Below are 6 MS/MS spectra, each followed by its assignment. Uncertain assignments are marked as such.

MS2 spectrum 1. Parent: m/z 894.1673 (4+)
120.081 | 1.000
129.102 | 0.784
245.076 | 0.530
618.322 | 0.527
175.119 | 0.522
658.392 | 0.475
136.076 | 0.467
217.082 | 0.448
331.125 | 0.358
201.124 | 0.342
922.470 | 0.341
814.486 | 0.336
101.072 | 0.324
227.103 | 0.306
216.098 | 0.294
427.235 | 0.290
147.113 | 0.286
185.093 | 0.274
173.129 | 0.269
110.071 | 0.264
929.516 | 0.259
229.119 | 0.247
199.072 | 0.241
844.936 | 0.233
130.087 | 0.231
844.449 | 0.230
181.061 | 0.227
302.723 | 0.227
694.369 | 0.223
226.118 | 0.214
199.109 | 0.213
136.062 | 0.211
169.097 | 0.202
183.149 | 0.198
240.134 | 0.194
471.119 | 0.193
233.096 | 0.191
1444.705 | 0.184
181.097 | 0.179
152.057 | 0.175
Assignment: DESQDLVPS[Phospho]NKSVATYDKAPEMSADGVANQVVK selected as M+1 (0.15) or DESQDLVPSNKSVATY[Phospho]DKAPEMSADGVANQVVK selected as M+1 (0.10) or DES[Phospho]QDLVPSNKSVATYDKAPEMSADGVANQVVK selected as M+1 (0.10) or DESQDLVPSNKS[Phospho]VATYDKAPEMSADGVANQVVK selected as M+1 (0.10) or anything else (0.55)
The site of the modification is ambiguous.
Annotation for the leading candidate: {"y(1)-18": 129.102, "b(2)": 245.076, "y(6)": 658.392, "imm(Y)": 136.076, "a(2)": 217.082, "int(SQD)": 331.125, "y(8)": 814.486, "imm(Q)": 101.072, "y(1)": 147.113, "y(3)^2": 173.129, "y(9)": 929.516, "y(1)-17": 130.087, "y(14)": 1444.705}

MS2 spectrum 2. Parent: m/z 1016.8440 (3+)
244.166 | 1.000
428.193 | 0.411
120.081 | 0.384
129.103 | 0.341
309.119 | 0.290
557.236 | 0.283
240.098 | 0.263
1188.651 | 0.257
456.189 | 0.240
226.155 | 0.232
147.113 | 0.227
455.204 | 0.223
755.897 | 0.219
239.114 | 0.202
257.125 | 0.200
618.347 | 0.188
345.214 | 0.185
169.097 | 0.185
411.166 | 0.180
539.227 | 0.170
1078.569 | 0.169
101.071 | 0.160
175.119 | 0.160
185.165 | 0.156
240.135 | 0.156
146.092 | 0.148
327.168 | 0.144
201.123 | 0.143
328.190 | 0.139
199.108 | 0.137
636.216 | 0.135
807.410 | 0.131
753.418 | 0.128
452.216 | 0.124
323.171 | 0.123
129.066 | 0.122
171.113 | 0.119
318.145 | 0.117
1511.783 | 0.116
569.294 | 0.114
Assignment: QQSFT[Phospho]PTAGIELAIPSRPATPADATTTPK selected as M+1 (0.60) or QQS[Phospho]FTPTAGIELAIPSRPATPADATTTPK selected as M+1 (0.25) or anything else (0.15)
The site of the modification is ambiguous.
Taxon: Neurospora crassa
Annotation for the leading candidate: {"y(2)": 244.166, "imm(F)": 120.081, "y(1)-18": 129.103, "b(2)-17": 240.098, "y(24)^2": 1188.651, "y(2)-18": 226.155, "y(1)": 147.113, "y(15)^2": 755.897, "b(2)-18": 239.114, "b(2)": 257.125, "y(6)": 618.347, "y(3)": 345.214, "int(PA)": 169.097, "a(1)": 101.071, "int(PTAG)": 327.168, "y(3)-17": 328.190, "int(PT)": 199.108, "int(AG)": 129.066, "int(GI)": 171.113, "int(PTAGIE)": 569.294}

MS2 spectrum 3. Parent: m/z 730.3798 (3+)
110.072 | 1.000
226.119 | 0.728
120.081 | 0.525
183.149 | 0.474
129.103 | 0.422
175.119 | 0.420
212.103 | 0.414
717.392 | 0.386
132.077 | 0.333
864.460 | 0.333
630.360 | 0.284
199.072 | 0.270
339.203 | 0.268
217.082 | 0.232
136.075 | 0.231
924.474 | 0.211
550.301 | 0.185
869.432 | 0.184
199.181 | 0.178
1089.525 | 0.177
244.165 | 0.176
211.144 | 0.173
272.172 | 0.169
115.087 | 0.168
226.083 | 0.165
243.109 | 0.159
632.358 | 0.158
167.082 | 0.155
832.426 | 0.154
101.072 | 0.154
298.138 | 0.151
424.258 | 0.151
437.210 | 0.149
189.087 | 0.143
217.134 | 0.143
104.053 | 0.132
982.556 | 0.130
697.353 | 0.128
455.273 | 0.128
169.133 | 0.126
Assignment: DTVPNPQIPFPIPLHPT[Phospho]PK selected as M+1 (0.60) or anything else (0.40)
Annotation: {"imm(H)": 110.072, "imm(F)": 120.081, "y(1)-18": 129.103, "b(2)-18": 199.072, "int(PQI)": 339.203, "b(2)": 217.082, "int(PNPQI)": 550.301, "y(7)": 869.432, "y(2)": 244.165, "imm(Q)": 101.072, "b(3)-18": 298.138, "y(4)-98": 424.258, "a(2)": 189.087}

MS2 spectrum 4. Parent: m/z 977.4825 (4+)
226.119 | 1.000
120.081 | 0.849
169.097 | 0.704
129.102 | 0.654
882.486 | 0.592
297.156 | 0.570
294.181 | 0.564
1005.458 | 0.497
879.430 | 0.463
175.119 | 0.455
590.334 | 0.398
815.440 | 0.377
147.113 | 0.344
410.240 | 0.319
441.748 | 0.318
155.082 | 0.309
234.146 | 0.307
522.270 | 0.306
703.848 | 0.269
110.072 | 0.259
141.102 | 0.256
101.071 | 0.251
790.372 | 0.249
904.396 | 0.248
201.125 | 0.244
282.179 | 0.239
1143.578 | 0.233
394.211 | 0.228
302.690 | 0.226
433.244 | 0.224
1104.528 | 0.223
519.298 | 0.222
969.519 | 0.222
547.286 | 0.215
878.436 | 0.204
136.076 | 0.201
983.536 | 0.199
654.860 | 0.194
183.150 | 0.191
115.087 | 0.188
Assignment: QS[Phospho]IFGSHDKNLTGIPPVPQAPGAPAIQVTNNENAQSK selected as M+1 (0.25) or QSIFGS[Phospho]HDKNLTGIPPVPQAPGAPAIQVTNNENAQSK selected as M+1 (0.15) or QSIFGSHDKNLT[Phospho]GIPPVPQAPGAPAIQVTNNENAQSK selected as M+1 (0.10) or QSIFGSHDKN[Deamidated]LT[Phospho]GIPPVPQAPGAPAIQVTNNENAQSK (0.05) or anything else (0.45)
Annotation for the leading candidate: {"int(APG)": 226.119, "imm(F)": 120.081, "y(1)-18": 129.102, "int(PQA)": 297.156, "int(PPV)": 294.181, "y(9)": 1005.458, "int(PPVPQA)": 590.334, "y(1)": 147.113, "int(PAIQ)": 410.240, "y(2)": 234.146, "int(PQAPGA)": 522.270, "imm(H)": 110.072, "a(1)": 101.071, "y(7)": 790.372, "int(PQAP)": 394.211, "y(4)": 433.244, "y(10)": 1104.528, "int(PPVPQ)": 519.298, "y(5)": 547.286}

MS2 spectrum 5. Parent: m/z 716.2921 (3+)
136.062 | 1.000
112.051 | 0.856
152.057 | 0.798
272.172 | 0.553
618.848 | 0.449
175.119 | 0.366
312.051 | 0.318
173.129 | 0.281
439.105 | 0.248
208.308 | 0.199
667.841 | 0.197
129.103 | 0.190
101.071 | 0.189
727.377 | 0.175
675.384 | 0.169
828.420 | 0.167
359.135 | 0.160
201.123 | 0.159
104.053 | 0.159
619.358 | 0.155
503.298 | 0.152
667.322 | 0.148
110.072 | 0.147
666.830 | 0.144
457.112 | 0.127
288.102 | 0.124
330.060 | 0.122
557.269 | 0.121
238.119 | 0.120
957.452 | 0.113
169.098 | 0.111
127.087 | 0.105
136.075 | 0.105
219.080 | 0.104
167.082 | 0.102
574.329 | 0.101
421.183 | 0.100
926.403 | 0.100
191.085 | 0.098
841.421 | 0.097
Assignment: HDS[Phospho]VGSAQT[Phospho]QNGETAGLSAR selected as M+1 (0.30) or HDSVGS[Phospho]AQT[Phospho]QNGETAGLSAR selected as M+1 (0.25) or HDS[Phospho]VGS[Phospho]AQTQNGETAGLSAR selected as M+1 (0.20) or anything else (0.25)
The site of the modification is ambiguous.
Annotation for the leading candidate: {"y(1)": 175.119, "imm(Q)": 101.071, "y(7)": 675.384, "y(5)": 503.298, "imm(H)": 110.072, "y(6)": 574.329, "b(4)-98": 421.183}

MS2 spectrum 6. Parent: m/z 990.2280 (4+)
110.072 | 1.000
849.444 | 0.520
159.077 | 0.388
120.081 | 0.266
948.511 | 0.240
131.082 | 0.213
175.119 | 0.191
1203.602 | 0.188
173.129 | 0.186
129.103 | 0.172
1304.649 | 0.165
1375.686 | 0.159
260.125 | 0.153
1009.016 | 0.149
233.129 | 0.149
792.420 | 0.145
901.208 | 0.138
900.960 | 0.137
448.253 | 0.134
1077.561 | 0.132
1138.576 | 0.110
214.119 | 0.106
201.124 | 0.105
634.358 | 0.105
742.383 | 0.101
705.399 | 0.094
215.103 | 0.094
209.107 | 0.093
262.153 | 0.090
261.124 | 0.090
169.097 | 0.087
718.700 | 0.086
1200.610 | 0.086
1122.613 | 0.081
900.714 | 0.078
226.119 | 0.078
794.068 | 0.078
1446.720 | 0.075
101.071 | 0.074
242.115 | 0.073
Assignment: SATPYGQNHAGSAIPRPVLETQHAATGS[Phospho]EVGSASVSVSR selected as M+1 (0.80) or SATPYGQNHAGSAIPRPVLETQHAAT[Phospho]GSEVGSASVSVSR selected as M+1 (0.10)
The site of the modification is ambiguous.
Taxon: Neurospora crassa
Annotation for the leading candidate: {"imm(H)": 110.072, "y(9)": 849.444, "b(2)": 159.077, "y(10)": 948.511, "a(2)": 131.082, "y(1)": 175.119, "y(13)-98": 1203.602, "y(14)-98": 1304.649, "y(15)-98": 1375.686, "b(3)": 260.125, "int(PY-28)": 233.129, "y(8)": 792.420, "y(4)": 448.253, "y(11)": 1077.561, "b(22)^2": 1138.576, "y(6)": 634.358, "y(7)": 705.399, "y(2)": 262.153, "int(PY)": 261.124, "y(16)-98": 1446.720, "imm(Q)": 101.071, "b(3)-18": 242.115}

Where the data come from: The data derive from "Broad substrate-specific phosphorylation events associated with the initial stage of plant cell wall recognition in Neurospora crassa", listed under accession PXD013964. Organism of origin: Neurospora crassa. The digest was prepared with trypsin. These spectra were measured on Q Exactive.